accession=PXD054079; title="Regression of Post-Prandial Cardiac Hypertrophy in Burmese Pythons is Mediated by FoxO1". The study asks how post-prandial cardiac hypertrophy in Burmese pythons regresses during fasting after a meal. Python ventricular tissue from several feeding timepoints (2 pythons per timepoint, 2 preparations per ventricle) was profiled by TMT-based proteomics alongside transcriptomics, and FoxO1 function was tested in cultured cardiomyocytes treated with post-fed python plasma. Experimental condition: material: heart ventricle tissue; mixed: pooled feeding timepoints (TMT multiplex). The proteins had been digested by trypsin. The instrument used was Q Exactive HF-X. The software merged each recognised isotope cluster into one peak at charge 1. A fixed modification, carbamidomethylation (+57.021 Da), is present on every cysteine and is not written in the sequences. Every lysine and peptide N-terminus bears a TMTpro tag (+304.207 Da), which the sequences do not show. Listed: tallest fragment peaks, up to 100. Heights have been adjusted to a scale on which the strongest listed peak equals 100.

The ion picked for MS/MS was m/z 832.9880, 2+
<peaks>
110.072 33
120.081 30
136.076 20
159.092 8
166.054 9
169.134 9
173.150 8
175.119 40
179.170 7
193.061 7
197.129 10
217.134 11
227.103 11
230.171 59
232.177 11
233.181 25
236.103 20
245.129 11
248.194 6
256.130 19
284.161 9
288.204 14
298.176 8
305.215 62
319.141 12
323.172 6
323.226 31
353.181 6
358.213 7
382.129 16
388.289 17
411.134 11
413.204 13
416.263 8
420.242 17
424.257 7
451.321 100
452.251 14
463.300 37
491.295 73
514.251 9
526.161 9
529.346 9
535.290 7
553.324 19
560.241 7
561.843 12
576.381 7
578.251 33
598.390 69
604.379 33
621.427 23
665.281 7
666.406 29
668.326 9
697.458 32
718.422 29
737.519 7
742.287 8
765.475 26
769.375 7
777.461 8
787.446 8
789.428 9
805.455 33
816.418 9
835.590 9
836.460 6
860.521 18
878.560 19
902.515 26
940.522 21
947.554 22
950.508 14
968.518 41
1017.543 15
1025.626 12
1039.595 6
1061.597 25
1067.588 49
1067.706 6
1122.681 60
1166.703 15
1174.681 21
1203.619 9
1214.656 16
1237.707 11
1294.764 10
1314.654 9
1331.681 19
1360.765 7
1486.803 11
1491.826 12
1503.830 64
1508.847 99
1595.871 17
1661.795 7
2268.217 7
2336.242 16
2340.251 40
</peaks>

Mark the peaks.
  451.321 y1 +K
  598.390 y2 +F
  697.458 y3 +V
  860.521 y4 +Y
  947.554 y5 +S
  1061.597 y6 +N
  1174.681 y7 +L
  491.295 b1 +W
  604.379 b2 +L
  718.422 b3 +N
  805.455 b4 +S
  968.518 b5 +Y
  1067.588 b6 +V
  1214.656 b7 +F
  787.446 b4-H2O
  950.508 b5-H2O
  463.300 a1
  576.381 a2
  777.461 a4
  940.522 a5
  1039.595 a6
  120.081 imm(F)
  136.076 imm(Y)
  159.092 imm(W)
  305.215 whole tag

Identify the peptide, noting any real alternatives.
WLNSYVFK, very strong, 99%